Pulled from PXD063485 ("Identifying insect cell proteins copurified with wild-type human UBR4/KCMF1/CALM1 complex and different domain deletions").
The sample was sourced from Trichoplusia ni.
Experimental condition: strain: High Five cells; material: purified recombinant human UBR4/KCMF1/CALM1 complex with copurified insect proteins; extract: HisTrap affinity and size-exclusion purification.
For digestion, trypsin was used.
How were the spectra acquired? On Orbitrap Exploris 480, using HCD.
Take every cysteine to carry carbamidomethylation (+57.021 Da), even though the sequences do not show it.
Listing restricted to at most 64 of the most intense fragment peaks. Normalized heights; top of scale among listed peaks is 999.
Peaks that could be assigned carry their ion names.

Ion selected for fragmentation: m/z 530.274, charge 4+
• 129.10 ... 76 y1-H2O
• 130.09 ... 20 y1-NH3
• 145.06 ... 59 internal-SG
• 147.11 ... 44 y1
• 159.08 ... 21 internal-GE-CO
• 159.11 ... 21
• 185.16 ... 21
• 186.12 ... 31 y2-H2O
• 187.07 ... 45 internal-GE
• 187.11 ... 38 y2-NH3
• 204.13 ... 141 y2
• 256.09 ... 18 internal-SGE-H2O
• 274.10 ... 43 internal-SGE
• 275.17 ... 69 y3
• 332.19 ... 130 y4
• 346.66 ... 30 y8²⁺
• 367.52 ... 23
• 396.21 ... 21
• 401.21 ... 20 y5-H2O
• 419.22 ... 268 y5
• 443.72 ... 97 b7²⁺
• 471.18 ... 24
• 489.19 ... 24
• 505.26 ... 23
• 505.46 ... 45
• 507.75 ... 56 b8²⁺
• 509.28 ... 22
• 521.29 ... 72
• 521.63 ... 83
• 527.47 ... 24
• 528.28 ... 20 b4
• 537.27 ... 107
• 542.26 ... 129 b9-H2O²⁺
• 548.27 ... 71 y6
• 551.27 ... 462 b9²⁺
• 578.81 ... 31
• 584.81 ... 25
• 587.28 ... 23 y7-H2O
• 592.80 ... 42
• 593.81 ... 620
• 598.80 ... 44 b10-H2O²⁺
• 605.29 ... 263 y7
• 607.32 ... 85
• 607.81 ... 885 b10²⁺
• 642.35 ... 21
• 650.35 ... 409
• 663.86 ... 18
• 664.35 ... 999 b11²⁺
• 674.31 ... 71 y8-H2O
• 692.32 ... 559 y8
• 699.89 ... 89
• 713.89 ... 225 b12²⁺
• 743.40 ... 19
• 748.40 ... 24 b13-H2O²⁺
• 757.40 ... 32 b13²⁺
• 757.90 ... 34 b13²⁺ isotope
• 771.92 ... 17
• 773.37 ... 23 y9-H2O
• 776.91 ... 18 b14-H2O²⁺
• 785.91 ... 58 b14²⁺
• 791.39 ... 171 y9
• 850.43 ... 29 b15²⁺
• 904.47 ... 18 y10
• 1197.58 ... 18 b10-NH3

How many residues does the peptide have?
Length: 20 residues.

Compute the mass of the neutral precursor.
Multiplying (m/z − 1.00728) by 4 gives a neutral mass of 2117.067 Da.

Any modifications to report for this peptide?
No, none.

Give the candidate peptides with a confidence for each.
LERESRDQSIIVSGESGAGK (almost certain, 99%)

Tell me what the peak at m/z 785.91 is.
That peak, m/z 785.91, is b14²⁺: the first 14 residues (LERESRDQSIIVSG), charge 2+.

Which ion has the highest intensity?
For m/z 664.35, the assignment is b11²⁺: the first 11 residues (LERESRDQSII), charge 2+.

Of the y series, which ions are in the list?
y1, y2, y3, y4, y5, y6, y7, y8, y9 and y10.

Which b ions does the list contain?
b4, b7, b8, b9, b10, b11, b12, b13, b14 and b15.